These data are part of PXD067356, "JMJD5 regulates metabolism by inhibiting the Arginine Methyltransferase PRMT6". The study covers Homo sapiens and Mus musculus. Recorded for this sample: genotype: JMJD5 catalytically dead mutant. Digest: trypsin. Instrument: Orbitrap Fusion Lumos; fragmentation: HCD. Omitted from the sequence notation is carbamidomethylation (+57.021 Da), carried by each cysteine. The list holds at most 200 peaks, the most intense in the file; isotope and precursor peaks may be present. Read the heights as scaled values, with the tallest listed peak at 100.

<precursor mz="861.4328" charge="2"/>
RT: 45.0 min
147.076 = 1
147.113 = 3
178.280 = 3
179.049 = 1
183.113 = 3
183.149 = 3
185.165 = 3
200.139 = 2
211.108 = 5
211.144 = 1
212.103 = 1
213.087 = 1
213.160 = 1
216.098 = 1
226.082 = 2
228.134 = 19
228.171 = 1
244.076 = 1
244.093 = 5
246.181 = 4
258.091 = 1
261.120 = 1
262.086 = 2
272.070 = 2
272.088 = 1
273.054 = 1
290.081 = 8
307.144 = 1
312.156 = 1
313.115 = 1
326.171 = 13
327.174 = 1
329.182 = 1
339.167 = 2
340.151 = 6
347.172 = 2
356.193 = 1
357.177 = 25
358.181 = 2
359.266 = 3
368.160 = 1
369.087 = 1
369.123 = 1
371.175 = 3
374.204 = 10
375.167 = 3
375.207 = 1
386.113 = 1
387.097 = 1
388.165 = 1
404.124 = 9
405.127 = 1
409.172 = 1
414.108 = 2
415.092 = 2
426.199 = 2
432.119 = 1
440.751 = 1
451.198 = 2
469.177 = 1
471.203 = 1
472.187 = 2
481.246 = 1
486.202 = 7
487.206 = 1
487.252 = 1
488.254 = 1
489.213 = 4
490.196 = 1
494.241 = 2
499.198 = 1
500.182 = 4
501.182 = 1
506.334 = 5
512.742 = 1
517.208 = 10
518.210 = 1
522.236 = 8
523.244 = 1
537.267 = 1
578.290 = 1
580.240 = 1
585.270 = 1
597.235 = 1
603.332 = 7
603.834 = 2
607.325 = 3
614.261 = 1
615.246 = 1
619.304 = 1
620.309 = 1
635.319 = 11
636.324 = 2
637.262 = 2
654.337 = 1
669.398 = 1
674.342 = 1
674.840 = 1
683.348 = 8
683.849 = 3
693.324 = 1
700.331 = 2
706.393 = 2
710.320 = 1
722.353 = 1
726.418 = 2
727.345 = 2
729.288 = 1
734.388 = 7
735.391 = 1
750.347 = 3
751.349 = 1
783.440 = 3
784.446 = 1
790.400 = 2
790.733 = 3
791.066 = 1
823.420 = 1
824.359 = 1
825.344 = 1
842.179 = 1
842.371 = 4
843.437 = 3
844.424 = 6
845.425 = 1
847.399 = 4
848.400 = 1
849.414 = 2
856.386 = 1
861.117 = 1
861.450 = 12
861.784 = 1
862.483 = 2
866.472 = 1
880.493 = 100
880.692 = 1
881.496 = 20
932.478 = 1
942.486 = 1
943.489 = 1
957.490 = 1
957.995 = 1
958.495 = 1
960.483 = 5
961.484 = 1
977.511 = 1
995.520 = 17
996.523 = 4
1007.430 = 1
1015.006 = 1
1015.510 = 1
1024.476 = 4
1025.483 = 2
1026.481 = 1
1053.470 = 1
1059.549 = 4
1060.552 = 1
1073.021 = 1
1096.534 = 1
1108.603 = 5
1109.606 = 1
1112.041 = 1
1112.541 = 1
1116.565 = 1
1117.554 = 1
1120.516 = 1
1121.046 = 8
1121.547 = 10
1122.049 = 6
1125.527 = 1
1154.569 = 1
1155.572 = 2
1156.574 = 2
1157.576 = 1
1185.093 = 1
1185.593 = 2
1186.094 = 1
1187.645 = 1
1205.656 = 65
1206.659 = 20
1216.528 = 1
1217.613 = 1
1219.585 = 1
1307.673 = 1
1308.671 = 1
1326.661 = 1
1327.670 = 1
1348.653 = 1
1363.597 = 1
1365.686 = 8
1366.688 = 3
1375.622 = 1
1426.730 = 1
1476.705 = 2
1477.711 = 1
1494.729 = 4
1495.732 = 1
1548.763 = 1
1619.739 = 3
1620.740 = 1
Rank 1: LNECPLDPGGYFIVK
Certainty: very strong, 99%
Next best: n/a
Calculated monoisotopic mass: 1720.8494 Da | Cleavages seen: 13 of 14 | Measured neutral mass: 1720.851 Da | Stretches of unproven order: L1-N2
Peak assignments: 147.113 (y1); 246.181 (y2); 359.266 (y3); 506.334 (y4); 669.398 (y5); 726.418 (y6); 783.440 (y7); 880.493 (y8); 440.751 (y8(2+)); 995.520 (y9); 1108.603 (y10); 1205.656 (y11); 603.332 (y11(2+)); 1365.686 (y12); 683.348 (y12(2+)); 1494.729 (y13); 228.134 (b2); 357.177 (b3); 517.208 (b4); 614.261 (b5); 727.345 (b6); 842.371 (b7); 1053.470 (b10); 1216.528 (b11); 1363.597 (b12); 228.171 (y2-H2O); 977.511 (y9-H2O); 1187.645 (y11-H2O); 1348.653 (y12-NH3); 674.342 (y12-H2O(2+)); 211.108 (b2-NH3); 339.167 (b3-H2O); 340.151 (b3-NH3); 499.198 (b4-H2O); 500.182 (b4-NH3); 597.235 (b5-NH3); 710.320 (b6-NH3); 824.359 (b7-H2O); 825.344 (b7-NH3); 200.139 (a2); 329.182 (a3); 489.213 (a4); 183.149 (internal-PL-CO); 185.165 (internal-IV-CO); 211.144 (internal-PL); 212.103 (internal-PGG); 213.087 (internal-DP); 213.160 (internal-IV); 216.098 (internal-NE-CO); 226.082 (internal-NE-H2O); 244.093 (internal-NE); 258.091 (internal-CP); 262.086 (internal-EC-CO); 272.070 (internal-EC-H2O); 290.081 (internal-EC); 326.171 (internal-PLD); 368.160 (internal-GYF); 371.175 (internal-CPL); 375.167 (internal-PGGY); 386.113 (internal-NEC-H2O); 404.124 (internal-NEC); 481.246 (internal-GYFI); 486.202 (internal-CPLD); 522.236 (internal-PGGYF); 537.267 (internal-PLDPGG); 635.319 (internal-PGGYFI); 327.174 (internal-PLD M+1); 358.181 (b3 M+1); 405.127 (internal-NEC M+1); 487.206 (internal-CPLD M+1); 501.182 (b4-NH3 M+1); 518.210 (b4 M+1); 603.834 (y11(2+) M+1); 636.324 (internal-PGGYFI M+1); 674.840 (y12-H2O(2+) M+1); 683.849 (y12(2+) M+1); 784.446 (y7 M+1); 881.496 (y8 M+1); 996.523 (y9 M+1); 1109.606 (y10 M+1); 1206.659 (y11 M+1); 1366.688 (y12 M+1); 1495.732 (y13 M+1)